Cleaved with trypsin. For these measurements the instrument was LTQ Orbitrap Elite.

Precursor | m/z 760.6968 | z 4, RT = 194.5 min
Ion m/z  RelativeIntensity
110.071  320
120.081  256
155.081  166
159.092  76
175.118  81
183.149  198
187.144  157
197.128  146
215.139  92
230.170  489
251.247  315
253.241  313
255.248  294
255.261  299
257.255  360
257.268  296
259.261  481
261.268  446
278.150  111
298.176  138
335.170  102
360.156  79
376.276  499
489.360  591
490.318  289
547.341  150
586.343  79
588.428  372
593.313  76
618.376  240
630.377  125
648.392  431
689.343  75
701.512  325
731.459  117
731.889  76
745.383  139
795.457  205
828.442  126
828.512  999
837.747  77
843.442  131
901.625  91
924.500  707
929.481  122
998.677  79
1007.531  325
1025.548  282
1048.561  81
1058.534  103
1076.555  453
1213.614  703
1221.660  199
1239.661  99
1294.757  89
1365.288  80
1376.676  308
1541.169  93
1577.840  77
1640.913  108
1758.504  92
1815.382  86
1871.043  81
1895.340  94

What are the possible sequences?
  (+229.16)-AIGDQNTFHYILTAIGPPTVLVIK(+229.16): high

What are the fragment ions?
110.071: imm H | 120.081: imm F | 230.170: intact tag | 298.176: int(PTV) | 376.276: y1 | 489.360: y2 | 586.343: b4 | 588.428: y3 | 701.512: y4 | 745.383: b11²⁺ | 828.442: b6 | 843.442: b13-H2O²⁺ | 901.625: y6 | 929.481: b7 | 998.677: y7 | 1048.561: a8 | 1058.534: b8-H2O | 1076.555: b8 | 1213.614: b9 | 1376.676: b10
Likely interfering peptide: (+229.16)-GFLTFETITLVPLQNK(+229.16)/3 at m/z 760.45, with 490.318: y2 | 547.341: b3 | 618.376: y3 | 648.392: b4 | 731.459: y4 | 795.457: b5 | 828.512: y5 | 924.500: b6 | 1025.548: b7